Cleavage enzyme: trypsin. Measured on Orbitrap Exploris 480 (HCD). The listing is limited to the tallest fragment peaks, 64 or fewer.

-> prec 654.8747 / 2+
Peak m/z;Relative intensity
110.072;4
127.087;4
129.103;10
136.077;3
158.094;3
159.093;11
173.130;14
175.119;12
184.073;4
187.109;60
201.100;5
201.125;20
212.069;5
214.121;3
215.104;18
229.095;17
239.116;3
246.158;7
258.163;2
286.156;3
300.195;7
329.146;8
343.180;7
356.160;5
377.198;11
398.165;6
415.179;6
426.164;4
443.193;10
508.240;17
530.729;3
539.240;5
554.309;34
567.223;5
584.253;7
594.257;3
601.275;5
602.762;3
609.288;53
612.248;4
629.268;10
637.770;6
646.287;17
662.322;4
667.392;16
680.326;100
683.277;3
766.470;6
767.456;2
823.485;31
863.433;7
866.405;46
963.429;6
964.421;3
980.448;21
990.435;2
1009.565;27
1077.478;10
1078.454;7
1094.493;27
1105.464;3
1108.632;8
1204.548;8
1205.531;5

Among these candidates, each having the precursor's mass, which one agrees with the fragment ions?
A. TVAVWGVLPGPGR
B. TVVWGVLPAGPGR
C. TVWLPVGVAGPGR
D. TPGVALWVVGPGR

B; TVVWGVLPAGPGR.

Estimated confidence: 0.90
Assigned peaks: y1-17 at 158.094, imm. W at 159.093, a2 at 173.130, y1 at 175.119, b2 at 201.125, b3 at 300.195, internal-VWG at 343.180, y6 at 554.309, y7 at 667.392, y8 at 766.470, y9 at 823.485, y10 at 1009.565, y11 at 1108.632
Looks chimeric with: DVNNWATMMAR, charge 2, m/z 654.80; its peaks: b2 at 215.104, y2 at 246.158, b3 at 329.146, y3 at 377.198, b4 at 443.193, y4 at 508.240, y5 at 609.288, y6 at 680.326, y7 at 866.405, y8 at 980.448, y9 at 1094.493